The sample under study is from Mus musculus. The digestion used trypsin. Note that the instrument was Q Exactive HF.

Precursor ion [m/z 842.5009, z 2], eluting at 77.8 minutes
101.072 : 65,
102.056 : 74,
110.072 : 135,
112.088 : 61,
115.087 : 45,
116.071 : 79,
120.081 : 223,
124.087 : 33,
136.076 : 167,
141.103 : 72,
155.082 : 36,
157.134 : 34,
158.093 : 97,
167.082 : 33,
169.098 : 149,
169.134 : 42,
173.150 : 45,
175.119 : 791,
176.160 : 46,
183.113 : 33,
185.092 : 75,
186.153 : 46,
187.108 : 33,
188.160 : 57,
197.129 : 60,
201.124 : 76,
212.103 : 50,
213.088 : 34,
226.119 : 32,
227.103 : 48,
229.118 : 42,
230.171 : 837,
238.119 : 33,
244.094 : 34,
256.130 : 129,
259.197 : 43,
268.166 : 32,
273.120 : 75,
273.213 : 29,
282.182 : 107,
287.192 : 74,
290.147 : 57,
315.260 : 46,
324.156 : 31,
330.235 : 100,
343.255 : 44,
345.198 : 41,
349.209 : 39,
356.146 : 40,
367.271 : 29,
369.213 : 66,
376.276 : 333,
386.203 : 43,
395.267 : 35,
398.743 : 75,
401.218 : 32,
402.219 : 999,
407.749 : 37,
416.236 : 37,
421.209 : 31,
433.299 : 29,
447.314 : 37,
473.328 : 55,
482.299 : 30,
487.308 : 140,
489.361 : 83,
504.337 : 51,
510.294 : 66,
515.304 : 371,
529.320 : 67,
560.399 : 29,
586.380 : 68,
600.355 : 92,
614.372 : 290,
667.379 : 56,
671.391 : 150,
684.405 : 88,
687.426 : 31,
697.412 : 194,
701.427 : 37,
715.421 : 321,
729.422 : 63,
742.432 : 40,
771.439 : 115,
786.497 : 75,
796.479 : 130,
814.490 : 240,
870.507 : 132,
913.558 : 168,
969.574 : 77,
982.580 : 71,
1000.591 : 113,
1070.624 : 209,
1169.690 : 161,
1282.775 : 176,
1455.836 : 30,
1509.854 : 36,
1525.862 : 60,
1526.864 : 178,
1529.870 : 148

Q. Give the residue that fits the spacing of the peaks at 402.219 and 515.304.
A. Delta = 113.085; match: leucine or isoleucine (L/I) (residue mass 113.084).

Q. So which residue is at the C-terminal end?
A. That is arginine (R).

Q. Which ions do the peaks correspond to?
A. [(112.088, "immonium R-NH3"), (141.103, "int. PA-CO"), (158.093, "y1-NH3"), (167.082, "int. SP-H2O"), (169.098, "int. PA"), (175.119, "y1"), (183.113, "int. VT-H2O"), (185.092, "int. SP"), (187.108, "int. VS"), (201.124, "int. VT"), (229.118, "int. DI"), (230.171, "intact tag"), (238.119, "int. SPA-H2O"), (256.130, "int. SPA"), (259.197, "a1"), (273.120, "y2-NH3"), (282.182, "int. PAL"), (287.192, "b1"), (290.147, "y2"), (369.213, "int. SPAL"), (386.203, "y3-NH3"), (395.267, "int. PALL"), (402.219, "b2"), (487.308, "a3"), (510.294, "int. PALLD"), (515.304, "b3"), (586.380, "a4"), (614.372, "b4"), (667.379, "y6-NH3"), (684.405, "y6"), (687.426, "a5"), (697.412, "b5-H2O"), (715.421, "b5"), (771.439, "y7"), (786.497, "a6"), (796.479, "b6-H2O"), (814.490, "b6"), (870.507, "y8"), (913.558, "b7"), (969.574, "y9"), (982.580, "b8-H2O"), (1000.591, "b8"), (1070.624, "y10"), (1169.690, "y11"), (1282.775, "y12")]

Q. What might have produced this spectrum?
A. [TMT6plex]-GDIVTVVSPALLDR
Estimated probability: 99%
Lower-ranked matches: n/a

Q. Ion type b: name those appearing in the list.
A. b1, b2, b3, b4, b5, b6, b7 and b8.